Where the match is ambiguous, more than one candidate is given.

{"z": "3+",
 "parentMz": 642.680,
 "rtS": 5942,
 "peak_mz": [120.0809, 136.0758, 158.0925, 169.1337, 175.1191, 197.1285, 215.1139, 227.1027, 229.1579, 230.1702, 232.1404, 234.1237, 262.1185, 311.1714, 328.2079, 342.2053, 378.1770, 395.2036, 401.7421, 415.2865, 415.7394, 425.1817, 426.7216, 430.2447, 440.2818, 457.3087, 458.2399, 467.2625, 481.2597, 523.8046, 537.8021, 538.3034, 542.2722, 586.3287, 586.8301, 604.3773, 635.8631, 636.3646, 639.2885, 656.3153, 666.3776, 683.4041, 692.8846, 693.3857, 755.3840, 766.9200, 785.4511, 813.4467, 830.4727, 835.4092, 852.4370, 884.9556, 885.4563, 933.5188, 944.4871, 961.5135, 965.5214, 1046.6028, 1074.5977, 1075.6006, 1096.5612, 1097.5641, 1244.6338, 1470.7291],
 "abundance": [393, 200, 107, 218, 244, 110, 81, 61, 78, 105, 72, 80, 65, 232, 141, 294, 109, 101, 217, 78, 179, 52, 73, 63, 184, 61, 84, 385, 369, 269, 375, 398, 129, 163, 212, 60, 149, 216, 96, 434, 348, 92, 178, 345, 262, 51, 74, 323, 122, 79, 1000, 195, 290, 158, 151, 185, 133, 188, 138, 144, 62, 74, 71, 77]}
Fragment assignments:
- y1 +R, 175.1191
- y2 +G, 232.1404
- y3 +Y, 395.2036
- y4 +F, 542.2722
- y5 +N, 656.3153
- y6 +V, 755.3840
- y7 +P, 852.4370
- y7++, 426.7216
- y8 +L, 965.5214
- y9 +M, 1096.5612
- b2 +(tmt)-AR, 457.3087
- b2++, 229.1579
- b4 +PE, 683.4041
- b4++, 342.2053
- b5 +F, 830.4727
- b5++, 415.7394
- b6 +M, 961.5135
- b6++, 481.2597
- b7 +L, 1074.5977
- b7++, 537.8021
- b8++ +P, 586.3287
- b9++ +V, 635.8631
- b10++ +N, 692.8846
- y1-NH3, 158.0925
- y2-NH3, 215.1139
- y3-NH3, 378.1770
- y5-NH3, 639.2885
- y7-NH3, 835.4092
- b2-NH3, 440.2818
- b4-NH3, 666.3776
- b5-NH3, 813.4467
- b6-NH3, 944.4871
- a6, 933.5188
- a7, 1046.6028
- PV-CO internal, 169.1337
- PV internal, 197.1285
- PE internal, 227.1027
- NF-CO internal, 234.1237
- NF internal, 262.1185
- PVN internal, 311.1714
- NFY internal, 425.1817
- PVNF internal, 458.2399
- immonium F, 120.0809
- immonium Y, 136.0758
- intact tag, 230.1702
- b7++ M+1, 538.3034
- b8++ M+1, 586.8301
- b9++ M+1, 636.3646
- b7 M+1, 1075.6006
- y9 M+1, 1097.5641
Proposed peptide: (tmt)-ARPEFMLPVNFYGR
Confidence: 99%
Modifications: a TMT 6/10/11-plex tag on the N-terminus
Formula: C87[13C]4H137N22[15N]O21S
Share of listed intensity explained: 80%
Stretches of unproven order: A1-R2, P3-E4

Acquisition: The sample was sourced from Drosophila melanogaster. Conditions of this sample: run type: fraction series; strain: w1118; material: thorax (skeletal muscle), male; mixed conditions: age 1 week and 8 weeks; fraction: 9. Cleavage enzyme: trypsin. Spectra were acquired by HCD fragmentation; the instrument was Orbitrap Fusion.